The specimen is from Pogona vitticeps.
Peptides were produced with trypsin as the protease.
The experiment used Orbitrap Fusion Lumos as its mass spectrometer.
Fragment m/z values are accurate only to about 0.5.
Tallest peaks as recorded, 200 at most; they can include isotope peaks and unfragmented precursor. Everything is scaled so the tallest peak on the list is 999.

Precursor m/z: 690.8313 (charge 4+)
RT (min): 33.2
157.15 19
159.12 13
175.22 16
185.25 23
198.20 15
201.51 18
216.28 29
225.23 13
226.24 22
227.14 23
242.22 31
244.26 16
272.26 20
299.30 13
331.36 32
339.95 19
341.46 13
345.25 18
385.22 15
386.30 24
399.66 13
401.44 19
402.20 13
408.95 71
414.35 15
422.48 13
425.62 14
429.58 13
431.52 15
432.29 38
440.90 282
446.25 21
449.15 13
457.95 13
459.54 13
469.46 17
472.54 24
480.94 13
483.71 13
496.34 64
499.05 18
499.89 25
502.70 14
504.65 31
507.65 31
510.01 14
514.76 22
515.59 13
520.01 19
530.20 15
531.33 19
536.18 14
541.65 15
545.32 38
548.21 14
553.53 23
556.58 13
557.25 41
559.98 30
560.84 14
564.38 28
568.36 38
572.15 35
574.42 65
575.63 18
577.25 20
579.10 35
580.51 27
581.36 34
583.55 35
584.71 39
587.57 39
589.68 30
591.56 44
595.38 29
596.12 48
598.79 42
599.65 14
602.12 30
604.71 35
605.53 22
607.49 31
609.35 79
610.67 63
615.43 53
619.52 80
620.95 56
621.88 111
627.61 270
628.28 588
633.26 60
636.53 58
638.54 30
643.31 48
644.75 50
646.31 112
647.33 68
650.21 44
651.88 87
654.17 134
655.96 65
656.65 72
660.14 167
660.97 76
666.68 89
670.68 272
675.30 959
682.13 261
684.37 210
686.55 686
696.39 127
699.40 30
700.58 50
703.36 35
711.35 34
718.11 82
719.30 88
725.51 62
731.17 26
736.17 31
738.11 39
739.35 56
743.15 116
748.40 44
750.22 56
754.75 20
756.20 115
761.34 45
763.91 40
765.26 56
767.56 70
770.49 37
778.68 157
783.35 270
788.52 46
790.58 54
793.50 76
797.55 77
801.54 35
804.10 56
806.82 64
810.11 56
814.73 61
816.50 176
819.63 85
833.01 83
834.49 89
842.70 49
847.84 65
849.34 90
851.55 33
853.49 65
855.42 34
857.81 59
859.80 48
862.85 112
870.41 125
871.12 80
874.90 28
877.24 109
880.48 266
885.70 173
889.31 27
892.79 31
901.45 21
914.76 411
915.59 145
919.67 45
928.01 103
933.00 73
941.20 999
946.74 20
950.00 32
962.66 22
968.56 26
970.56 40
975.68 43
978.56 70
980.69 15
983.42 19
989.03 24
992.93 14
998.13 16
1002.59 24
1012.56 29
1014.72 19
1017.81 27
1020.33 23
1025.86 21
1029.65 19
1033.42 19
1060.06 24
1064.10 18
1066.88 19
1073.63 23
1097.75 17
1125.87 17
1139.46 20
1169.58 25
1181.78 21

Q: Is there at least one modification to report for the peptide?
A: Yes, list oxidation on M22.

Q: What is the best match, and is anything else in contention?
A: {"SYERESMERPQKGSSKPSSLSM(ox)SR": 0.99}

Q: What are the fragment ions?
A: 440.90 is y8^2; 496.34 is y4; 609.35 is y5; 660.14 is b17^3; 670.68 is y18^3; 675.30 is y13-H2O^2; 684.37 is y13^2; 686.55 is p-H2O^4; 696.39 is y6; 718.11 is b19^3; 783.35 is y7; 862.85 is b23^3; 877.24 is b15^2; 880.48 is y8; 941.20 is b16^2; 1012.56 is b8

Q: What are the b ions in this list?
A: b8, b15, b16, b17, b19 and b23.

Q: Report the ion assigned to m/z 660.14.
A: You are looking at b17^3 at m/z 660.14, which corresponds to the first 17 residues (SYERESMERPQKGSSKP), charge 3+.